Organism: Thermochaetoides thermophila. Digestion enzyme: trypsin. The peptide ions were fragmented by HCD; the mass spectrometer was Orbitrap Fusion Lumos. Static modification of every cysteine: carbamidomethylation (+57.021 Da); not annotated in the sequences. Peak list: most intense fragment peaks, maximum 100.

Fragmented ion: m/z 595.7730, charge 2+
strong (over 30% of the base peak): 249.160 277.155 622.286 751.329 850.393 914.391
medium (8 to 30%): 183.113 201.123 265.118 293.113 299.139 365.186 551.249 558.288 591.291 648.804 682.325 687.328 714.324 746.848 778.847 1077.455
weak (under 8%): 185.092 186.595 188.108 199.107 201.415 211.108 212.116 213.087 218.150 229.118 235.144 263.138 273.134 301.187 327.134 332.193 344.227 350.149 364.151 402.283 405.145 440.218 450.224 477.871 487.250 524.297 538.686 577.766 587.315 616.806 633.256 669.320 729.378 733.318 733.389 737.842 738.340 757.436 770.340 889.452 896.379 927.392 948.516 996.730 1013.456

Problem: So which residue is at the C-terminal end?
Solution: That is lysine (K).

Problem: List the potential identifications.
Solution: LYYEAGEM(ox)AK, probability 0.99

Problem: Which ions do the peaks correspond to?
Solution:
m/z 201.123: y2-NH3
m/z 218.150: y2
m/z 249.160: a2
m/z 265.118: internal-YE-CO
m/z 277.155: b2
m/z 293.113: internal-YE
m/z 299.139: internal-YY-CO
m/z 301.187: y3-CH4SO
m/z 327.134: internal-YY
m/z 364.151: internal-YEA
m/z 365.186: y3
m/z 405.145: internal-AGEM(ox)
m/z 440.218: b3
m/z 487.250: y5-CH4SO
m/z 551.249: y5
m/z 558.288: y6-CH4SO
m/z 622.286: y6
m/z 687.328: y7-CH4SO
m/z 733.318: y7-H2O
m/z 751.329: y7
m/z 850.393: y8-CH4SO
m/z 896.379: y8-H2O
m/z 914.391: y8
m/z 1013.456: y9-CH4SO
m/z 1077.455: y9

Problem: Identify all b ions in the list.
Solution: b2 and b3.

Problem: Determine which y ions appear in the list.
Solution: y2, y3, y5, y6, y7, y8 and y9.